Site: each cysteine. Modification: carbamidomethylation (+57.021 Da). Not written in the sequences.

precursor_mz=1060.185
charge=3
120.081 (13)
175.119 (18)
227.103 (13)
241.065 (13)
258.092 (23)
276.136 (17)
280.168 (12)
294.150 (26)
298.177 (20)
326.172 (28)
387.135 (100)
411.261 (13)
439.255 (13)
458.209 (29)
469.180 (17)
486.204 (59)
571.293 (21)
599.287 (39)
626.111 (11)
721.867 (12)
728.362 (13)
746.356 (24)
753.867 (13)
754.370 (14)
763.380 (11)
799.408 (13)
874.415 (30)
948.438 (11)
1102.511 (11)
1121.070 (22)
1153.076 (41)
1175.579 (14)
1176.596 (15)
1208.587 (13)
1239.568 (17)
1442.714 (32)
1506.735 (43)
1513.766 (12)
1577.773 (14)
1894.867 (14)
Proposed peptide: CPEVLFQPSLIGMEAPGIHETTYNSIM[Oxidation]K
Chance of being right: 0.90
Competing matches: n/a
Modifications: oxidation on M27
Share of listed intensity explained: 82%
Backbone bonds with an ion: 12 of 27
Protein: Actin-7 (ACT7, P53492)
Species: Arabidopsis thaliana
Fragment assignments:
* 120.081 = F immonium
* 227.103 = int. PE
* 258.092 = b2+
* 276.136 = y2-H2O+
* 280.168 = int. PSL-H2O
* 294.150 = y2+
* 298.177 = int. PSL
* 326.172 = int. PEV
* 387.135 = b3+
* 411.261 = int. PSLI
* 439.255 = int. PEVL
* 458.209 = a4+
* 486.204 = b4+
* 571.293 = a5+
* 599.287 = b5+
* 721.867 = y13-CH4SO++
* 746.356 = b6+
* 753.867 = y13++
* 754.370 = y13++ iso1
* 874.415 = b7+
* 1102.511 = y9+
* 1121.070 = y21-CH4SO++
* 1153.076 = y21++
* 1175.579 = y10-CH4SO+
* 1208.587 = y22-NH3++
* 1239.568 = y10+
* 1506.735 = y13+
* 1513.766 = y14-CH4SO+
* 1577.773 = y14+
* 1894.867 = y17+

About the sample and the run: Source species: Arabidopsis thaliana. Conditions of this sample: strain: Col-0; genotype: wild type; material: seedlings (cotyledons); treatment: none (no lincomycin); time: 6 days after sowing; extract: soluble protein fraction. Cleavage enzyme: trypsin. Acquired on Q Exactive.